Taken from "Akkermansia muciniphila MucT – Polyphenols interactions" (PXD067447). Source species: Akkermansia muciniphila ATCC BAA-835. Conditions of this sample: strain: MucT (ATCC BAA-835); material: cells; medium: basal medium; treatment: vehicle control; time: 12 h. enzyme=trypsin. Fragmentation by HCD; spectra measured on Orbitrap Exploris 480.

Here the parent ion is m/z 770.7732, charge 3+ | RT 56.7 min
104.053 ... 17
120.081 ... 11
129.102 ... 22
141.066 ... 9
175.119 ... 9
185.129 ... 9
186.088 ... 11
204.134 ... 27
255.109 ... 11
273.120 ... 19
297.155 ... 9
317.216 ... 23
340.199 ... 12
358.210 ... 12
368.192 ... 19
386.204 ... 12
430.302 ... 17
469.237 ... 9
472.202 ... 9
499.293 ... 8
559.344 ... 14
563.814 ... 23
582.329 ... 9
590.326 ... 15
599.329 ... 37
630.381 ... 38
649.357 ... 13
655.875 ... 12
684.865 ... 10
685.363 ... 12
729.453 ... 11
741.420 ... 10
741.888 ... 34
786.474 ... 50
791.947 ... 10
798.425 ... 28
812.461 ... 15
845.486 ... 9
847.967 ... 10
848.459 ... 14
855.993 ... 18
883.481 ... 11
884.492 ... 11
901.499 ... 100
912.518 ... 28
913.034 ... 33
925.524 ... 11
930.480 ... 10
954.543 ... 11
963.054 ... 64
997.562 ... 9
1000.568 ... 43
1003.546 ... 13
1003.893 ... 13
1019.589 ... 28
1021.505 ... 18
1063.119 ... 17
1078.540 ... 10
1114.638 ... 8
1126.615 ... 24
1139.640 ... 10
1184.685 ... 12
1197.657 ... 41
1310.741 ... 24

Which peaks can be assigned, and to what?
* 129.102 = y(1)-H2O
* 185.129 = int. AL
* 186.088 = b(3)
* 204.134 = y(2)
* 255.109 = b(4)-H2O
* 273.120 = b(4)
* 317.216 = y(3)
* 358.210 = a(5)
* 368.192 = b(5)-H2O
* 386.204 = b(5)
* 430.302 = y(4)
* 469.237 = b(6)-H2O
* 499.293 = b(10)^2+
* 559.344 = y(5)
* 563.814 = b(11)^2+
* 582.329 = b(7)-H2O
* 590.326 = b(12)-H2O^2+
* 599.329 = b(12)^2+
* 630.381 = y(6)
* 655.875 = b(13)^2+
* 729.453 = y(7)
* 786.474 = y(8)
* 855.993 = y(16)^2+
* 883.481 = y(9)-H2O
* 884.492 = b(9)
* 901.499 = y(9)
* 954.543 = y(18)-NH3^2+
* 963.054 = y(18)^2+
* 1000.568 = y(10)
* 1019.589 = y(19)^2+
* 1063.119 = y(20)^2+
* 1126.615 = b(11)
* 1184.685 = y(12)
* 1197.657 = b(12)
* 1310.741 = b(13)

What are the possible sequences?
GGASLTLQRLEALVDGVAEILGK (almost certain)